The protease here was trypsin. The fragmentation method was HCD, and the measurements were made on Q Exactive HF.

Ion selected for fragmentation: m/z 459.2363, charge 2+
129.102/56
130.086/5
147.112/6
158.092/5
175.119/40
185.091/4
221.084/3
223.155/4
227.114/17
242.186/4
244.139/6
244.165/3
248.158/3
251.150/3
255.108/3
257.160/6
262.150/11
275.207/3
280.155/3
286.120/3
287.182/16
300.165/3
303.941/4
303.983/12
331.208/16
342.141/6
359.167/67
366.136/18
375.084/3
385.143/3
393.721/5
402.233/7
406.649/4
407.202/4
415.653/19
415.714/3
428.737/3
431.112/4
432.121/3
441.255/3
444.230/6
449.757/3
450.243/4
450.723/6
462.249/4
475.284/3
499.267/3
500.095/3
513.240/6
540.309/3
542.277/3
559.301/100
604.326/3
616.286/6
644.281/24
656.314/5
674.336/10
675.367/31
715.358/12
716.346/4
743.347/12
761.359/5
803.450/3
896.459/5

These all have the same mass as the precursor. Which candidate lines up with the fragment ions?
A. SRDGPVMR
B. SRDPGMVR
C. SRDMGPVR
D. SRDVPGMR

B (SRDPGMVR).

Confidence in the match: 99%
Ion assignments: 158.092: y1-NH3, 175.119: y1, 227.114: b2-NH3, 244.139: b2, 257.160: y2-NH3, 280.155: y5++, 286.120: internal-PGM, 342.141: b3-NH3, 359.167: b3, 407.202: y7-NH3++, 415.714: y7++, 450.723: precursor-NH3++, 462.249: y4, 513.240: b5, 542.277: y5-NH3, 559.301: y5, 616.286: a6, 644.281: b6, 656.314: y6-H2O, 674.336: y6, 715.358: a7, 743.347: b7